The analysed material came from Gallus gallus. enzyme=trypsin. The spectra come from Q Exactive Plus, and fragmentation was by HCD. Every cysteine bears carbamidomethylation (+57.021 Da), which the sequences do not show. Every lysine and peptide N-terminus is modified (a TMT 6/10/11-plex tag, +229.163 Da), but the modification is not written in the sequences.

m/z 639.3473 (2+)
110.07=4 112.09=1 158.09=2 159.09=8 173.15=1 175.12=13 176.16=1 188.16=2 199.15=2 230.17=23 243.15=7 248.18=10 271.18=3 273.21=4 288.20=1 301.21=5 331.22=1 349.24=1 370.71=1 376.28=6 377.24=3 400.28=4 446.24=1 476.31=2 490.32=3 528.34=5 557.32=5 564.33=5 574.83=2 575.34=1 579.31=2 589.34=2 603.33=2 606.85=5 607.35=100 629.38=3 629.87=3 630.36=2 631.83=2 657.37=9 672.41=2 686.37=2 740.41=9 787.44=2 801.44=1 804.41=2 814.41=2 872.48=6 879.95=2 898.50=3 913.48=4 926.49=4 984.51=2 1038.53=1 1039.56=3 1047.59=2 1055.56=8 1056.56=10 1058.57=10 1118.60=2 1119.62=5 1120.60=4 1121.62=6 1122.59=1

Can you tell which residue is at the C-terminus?
Residue: arginine (R).

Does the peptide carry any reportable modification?
Yes. Modification(s): oxidation on M5.

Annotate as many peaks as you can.
y1	175.12
y2	288.20
b1	301.21
b2	400.28
b3	528.34
b4	657.37
b5	804.41
y1-17	158.09
y2-17	271.18
y4-64	557.32
y6-64	814.41
y7-64	913.48
b5-64	740.41
b6-64	926.49
a1	273.21
a4	629.38
precursor-64(2+)	607.35
immonium R-17	112.09
immonium W	159.09
tag ion	230.17

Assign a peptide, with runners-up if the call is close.
AVQEM[Oxidation]WIR
How sure: 99%

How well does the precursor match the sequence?
Expected m/z 639.3473; deviation 0.0 ppm.

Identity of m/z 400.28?
m/z 400.28 corresponds to b2, i.e. the first 2 residues (AV), charge 1+.